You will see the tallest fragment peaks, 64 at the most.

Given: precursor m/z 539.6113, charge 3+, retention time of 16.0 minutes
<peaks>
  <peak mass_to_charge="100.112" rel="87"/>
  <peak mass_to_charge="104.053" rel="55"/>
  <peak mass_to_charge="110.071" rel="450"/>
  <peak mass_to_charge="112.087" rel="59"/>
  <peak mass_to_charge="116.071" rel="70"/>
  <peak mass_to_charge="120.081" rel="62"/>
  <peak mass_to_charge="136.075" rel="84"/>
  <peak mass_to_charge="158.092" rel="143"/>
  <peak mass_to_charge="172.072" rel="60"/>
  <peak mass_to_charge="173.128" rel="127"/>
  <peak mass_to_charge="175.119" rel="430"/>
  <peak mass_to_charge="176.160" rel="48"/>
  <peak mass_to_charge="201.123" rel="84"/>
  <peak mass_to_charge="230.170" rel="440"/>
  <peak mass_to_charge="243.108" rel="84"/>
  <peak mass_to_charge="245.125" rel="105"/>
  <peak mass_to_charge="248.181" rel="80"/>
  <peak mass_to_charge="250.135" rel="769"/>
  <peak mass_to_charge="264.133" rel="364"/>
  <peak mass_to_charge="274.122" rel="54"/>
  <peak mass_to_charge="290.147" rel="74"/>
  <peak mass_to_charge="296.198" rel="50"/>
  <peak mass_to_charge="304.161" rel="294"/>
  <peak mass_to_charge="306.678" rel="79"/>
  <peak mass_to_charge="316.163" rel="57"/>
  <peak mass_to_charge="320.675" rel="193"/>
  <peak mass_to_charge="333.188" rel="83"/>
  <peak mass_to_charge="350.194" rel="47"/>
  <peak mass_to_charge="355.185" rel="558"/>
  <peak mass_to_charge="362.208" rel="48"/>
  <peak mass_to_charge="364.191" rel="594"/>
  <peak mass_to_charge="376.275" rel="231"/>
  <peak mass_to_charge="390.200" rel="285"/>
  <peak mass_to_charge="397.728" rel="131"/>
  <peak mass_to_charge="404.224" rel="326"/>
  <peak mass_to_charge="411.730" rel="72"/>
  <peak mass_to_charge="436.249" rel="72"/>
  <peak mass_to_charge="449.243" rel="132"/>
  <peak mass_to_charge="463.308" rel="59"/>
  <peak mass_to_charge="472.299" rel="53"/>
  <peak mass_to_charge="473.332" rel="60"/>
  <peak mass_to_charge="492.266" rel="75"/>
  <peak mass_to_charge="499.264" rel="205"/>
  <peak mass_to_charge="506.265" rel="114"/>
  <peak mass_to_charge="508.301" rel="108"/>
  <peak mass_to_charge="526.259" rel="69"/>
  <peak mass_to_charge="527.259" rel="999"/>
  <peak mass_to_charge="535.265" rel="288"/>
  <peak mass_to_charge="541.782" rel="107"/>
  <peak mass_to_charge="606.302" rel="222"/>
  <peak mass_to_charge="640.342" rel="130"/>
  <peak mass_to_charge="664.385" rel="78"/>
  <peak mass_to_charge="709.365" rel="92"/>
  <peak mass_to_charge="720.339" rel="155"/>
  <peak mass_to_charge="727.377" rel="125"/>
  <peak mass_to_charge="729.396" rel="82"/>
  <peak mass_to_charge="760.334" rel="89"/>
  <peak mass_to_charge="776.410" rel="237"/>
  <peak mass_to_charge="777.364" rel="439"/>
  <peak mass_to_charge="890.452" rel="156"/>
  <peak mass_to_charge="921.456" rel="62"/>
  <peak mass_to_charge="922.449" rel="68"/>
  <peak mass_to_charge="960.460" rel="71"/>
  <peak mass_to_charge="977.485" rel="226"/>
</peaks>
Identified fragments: 175.119 -> y1 +R; 333.188 -> y3 +AS; 404.224 -> y4 +A; 535.265 -> y5 +M; 606.302 -> y6 +A; 720.339 -> y7 +N; 777.364 -> y8 +G; 890.452 -> y9 +L; 977.485 -> y10 +S; 390.200 -> b1 +[+229.1629]-C[+57.0215]; 527.259 -> b2 +H; 264.133 -> b2++; 640.342 -> b3 +L; 320.675 -> b3++; 727.377 -> b4 +S; 364.191 -> b4++; 449.243 -> b6++ +LG; 506.265 -> b7++ +N; 541.782 -> b8++ +A; 158.092 -> y1-NH3; 245.125 -> y2-NH3; 316.163 -> y3-NH3; 760.334 -> y8-NH3; 960.460 -> y10-NH3; 709.365 -> b4-H2O; 355.185 -> b4-H2O++; 411.730 -> b5-H2O++; 362.208 -> a1; 499.264 -> a2; 172.072 -> int(GN); 173.128 -> int(LS-CO); 201.123 -> int(LS); 243.108 -> int(GNA); 274.122 -> int(AMA); 104.053 -> M immonium; 110.071 -> H immonium; 112.087 -> R-NH3 immonium; 230.170 -> tag ion
Likeliest peptide: [+229.1629]-C[+57.0215]HLSLGNAMAASR
Posterior probability: 99%
Elemental formula: C63[13C]4H114N21[15N]O20S2
Calculated mass: 1615.8126 Da
Precursor error: -0.3 ppm
Intensity explained: 72%
Backbone bonds with an ion: 11 of 12
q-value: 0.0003

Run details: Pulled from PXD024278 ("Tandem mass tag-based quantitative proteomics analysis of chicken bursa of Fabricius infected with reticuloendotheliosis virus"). Sample source (organism): Gallus gallus. Sample details: strain: specific-pathogen-free chicken; material: bursa of Fabricius; fraction: 5. Proteins were proteolysed with trypsin. Instrument: Q Exactive Plus; fragmentation: HCD.